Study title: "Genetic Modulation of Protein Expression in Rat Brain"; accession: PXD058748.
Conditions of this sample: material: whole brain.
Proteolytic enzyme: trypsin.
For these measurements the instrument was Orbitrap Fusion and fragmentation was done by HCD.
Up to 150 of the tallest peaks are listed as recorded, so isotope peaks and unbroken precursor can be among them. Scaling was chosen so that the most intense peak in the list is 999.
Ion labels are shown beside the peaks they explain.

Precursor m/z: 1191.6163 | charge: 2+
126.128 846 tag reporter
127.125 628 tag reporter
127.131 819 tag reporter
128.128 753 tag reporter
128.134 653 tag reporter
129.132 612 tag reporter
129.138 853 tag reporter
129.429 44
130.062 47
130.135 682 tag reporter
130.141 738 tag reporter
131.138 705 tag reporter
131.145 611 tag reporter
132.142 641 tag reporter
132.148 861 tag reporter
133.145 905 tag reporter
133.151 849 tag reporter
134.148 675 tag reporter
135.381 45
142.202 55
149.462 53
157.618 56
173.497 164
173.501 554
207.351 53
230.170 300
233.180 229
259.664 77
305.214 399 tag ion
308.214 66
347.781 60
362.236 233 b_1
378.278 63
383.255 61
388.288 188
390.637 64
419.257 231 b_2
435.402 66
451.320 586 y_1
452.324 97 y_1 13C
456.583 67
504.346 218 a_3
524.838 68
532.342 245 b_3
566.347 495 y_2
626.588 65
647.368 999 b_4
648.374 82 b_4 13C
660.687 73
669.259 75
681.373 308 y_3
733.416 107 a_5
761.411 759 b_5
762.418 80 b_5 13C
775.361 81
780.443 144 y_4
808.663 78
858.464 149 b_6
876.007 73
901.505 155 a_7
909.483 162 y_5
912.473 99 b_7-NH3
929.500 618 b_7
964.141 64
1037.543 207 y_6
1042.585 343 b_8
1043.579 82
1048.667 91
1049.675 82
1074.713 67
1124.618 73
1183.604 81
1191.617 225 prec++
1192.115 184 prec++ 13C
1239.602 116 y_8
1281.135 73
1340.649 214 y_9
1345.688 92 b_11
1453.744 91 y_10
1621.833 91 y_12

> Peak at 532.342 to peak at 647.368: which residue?
Delta = 115.026; match: aspartate (D) (residue mass 115.027).

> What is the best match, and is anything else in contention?
1) (tmtpro)-GGIDNPAITSDQEVDDK(tmtpro)	99%

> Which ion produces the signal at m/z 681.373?
It is y_3 at m/z 681.373: the last 3 residues (DDK), charge 1+.

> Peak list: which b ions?
b1, b2, b3, b4, b5, b6, b7, b8 and b11.

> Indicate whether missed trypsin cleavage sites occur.
No site was missed.

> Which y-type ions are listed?
y1, y2, y3, y4, y5, y6, y8, y9, y10 and y12.